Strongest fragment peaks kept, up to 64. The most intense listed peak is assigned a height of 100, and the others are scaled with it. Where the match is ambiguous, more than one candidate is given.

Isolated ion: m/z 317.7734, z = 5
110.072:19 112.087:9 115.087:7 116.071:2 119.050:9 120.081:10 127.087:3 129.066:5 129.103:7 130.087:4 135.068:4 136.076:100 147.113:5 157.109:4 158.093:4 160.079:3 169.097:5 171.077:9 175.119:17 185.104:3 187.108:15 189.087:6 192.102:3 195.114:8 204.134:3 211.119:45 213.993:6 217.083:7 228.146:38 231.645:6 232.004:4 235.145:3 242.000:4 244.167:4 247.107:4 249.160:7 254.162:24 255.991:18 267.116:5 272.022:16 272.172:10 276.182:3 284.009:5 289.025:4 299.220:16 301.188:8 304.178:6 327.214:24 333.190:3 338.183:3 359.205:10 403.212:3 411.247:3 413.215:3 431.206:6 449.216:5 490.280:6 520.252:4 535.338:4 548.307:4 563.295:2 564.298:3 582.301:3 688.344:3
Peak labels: 175.12: y1 +R | 272.17: y2 +P | 228.15: b2 +AR | 327.21: b3 +V | 490.28: b4 +Y | 403.21: b7^2 +TDV | 157.11: y1-18 | 158.09: y1-17 | 254.16: y2-18 | 411.25: y3-17 | 548.31: y4-17 | 211.12: b2-17 | 688.34: b6-18 | 299.22: a3 | 189.09: internal TD-28 | 217.08: internal TD | 110.07: imm(H) | 112.09: imm(R-17) | 136.08: imm(Y)
Candidate: ARVYTDVNTHRPR
Confidence: confident
Modifications: none; Elemental formula: C67H109N25O20; Cleavages seen: 6 of 12; Neutral mass: 1583.831 Da; Order taken from the database: A1-R2, T5-V7, N8-R11

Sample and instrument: Origin (species): Homo sapiens. Conditions of this sample: strain: HEK293T; material: cells; method: Q Exactive, data-dependent MS/MS. Peptides were generated by digestion with trypsin. Ions fragmented via HCD.